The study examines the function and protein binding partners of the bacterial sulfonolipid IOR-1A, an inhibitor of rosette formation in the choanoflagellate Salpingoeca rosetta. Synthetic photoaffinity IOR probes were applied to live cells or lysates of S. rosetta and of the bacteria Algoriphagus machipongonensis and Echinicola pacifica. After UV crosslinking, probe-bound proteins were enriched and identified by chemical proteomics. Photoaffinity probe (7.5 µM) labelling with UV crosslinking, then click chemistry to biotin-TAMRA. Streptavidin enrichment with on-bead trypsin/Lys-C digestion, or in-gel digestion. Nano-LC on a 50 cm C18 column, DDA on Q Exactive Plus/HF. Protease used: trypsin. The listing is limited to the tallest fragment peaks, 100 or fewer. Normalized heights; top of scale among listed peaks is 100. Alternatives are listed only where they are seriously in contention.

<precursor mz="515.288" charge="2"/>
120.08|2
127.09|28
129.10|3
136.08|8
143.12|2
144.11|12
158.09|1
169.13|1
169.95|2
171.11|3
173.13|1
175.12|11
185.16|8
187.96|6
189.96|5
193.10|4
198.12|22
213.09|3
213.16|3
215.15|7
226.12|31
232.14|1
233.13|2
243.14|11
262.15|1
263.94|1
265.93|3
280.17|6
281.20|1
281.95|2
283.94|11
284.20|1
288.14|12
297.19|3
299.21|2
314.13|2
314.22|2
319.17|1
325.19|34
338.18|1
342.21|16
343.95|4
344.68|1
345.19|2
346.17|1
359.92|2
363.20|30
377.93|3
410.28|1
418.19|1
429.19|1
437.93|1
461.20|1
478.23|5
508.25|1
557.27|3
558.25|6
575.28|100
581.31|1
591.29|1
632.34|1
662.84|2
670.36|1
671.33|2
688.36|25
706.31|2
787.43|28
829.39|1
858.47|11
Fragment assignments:
mz,ion
175.12,y1
262.15,y2
363.20,y3
478.23,y4
575.28,y5
288.14,y5++
688.36,y6
344.68,y6++
787.43,y7
858.47,y8
243.14,b2
342.21,b3
158.09,y1-NH3
345.19,y3-H2O
346.17,y3-NH3
461.20,y4-NH3
557.27,y5-H2O
558.25,y5-NH3
670.36,y6-H2O
226.12,b2-NH3
325.19,b3-NH3
144.11,a1
215.15,a2
314.22,a3
143.12,internal AV-CO
171.11,internal AV
185.16,internal VI-CO
213.09,internal PD
213.16,internal VI
284.20,internal AVI
314.13,internal PDT
Best match: K[Carbamyl]AVIPDTSR (0.85); alternatively anything else (0.15)
PTMs: carbamylation on K1
Molecular formula: C43H76N14O15
Calculated monoisotopic mass: 1028.5615 Da
Explained intensity: 72%
Organism: Salpingoeca rosetta
Observed mass: 1028.561 Da